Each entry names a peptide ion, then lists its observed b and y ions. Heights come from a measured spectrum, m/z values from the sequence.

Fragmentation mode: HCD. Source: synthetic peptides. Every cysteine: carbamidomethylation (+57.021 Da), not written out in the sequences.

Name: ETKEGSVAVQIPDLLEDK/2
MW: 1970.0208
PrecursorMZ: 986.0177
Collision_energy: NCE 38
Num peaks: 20
147.113 13 y1+
231.098 1 b2+
262.140 28 y2+
359.193 5 b3+
391.182 19 y3+
488.235 11 b4+
504.266 19 y4+
545.257 2 b5+
617.350 31 y5+
731.357 2 b7+
732.377 5 y6+
802.394 2 b8+
829.430 100 y7+
901.463 4 b9+
942.514 12 y8+
1029.521 2 b10+
1070.573 4 y9+
1142.605 2 b11+
1169.641 5 y10+
1240.678 8 y11+

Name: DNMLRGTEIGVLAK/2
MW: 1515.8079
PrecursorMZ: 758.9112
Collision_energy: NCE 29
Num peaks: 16
147.113 43 y1+
218.150 71 y2+
230.077 7 b2+
331.234 57 y3+
487.324 14 y5+
544.264 36 b10++
593.798 29 b11++
600.408 14 y6+
701.398 71 y13++
887.520 7 y9+
917.415 29 b8+
1030.499 21 b9+
1087.520 79 b10+
1186.589 100 b11+
1299.673 50 b12+
1370.710 36 b13+

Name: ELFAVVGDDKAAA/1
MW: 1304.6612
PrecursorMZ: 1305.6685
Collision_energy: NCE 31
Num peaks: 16
243.134 22 b2+
360.224 19 y4+
390.202 53 b3+
461.239 100 b4+
475.251 26 y5+
560.308 94 b5+
590.278 13 y6+
647.299 50 y7+
659.376 24 b6+
716.398 9 b7+
746.368 42 y8+
845.436 19 y9+
1063.542 11 y11+
1074.547 13 b10+
1145.584 62 b11+
1216.621 32 b12+

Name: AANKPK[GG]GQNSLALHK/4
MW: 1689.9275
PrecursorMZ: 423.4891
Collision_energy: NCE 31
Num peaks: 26
143.081 43 b2+
147.113 22 y1+
234.650 6 y4++
257.124 4 b3+
284.172 59 y2+
291.192 3 y5++
304.175 3 y8+++
334.708 5 y6++
370.860 4 b10+++
385.219 4 b4+
397.256 17 y3+
455.249 4 b8++
455.759 4 y8++
468.293 100 y4+
484.270 5 y9++
512.270 9 b9++
516.958 11 y13+++
540.637 9 y14+++
555.786 6 b10++
581.377 44 y5+
605.339 5 y10++
653.865 68 y11++
668.409 24 y6+
717.912 13 y12++
782.452 19 y7+
967.532 9 y9+

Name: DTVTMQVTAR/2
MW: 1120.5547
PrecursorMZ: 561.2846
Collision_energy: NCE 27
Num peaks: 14
175.119 4 y1+
217.082 17 b2+
246.156 4 y2+
316.150 6 b3+
347.204 12 y3+
353.189 4 y6++
403.713 3 y7++
417.198 11 b4+
446.272 15 y4+
453.247 5 y8++
574.331 34 y5+
705.371 44 y6+
806.419 100 y7+
905.487 24 y8+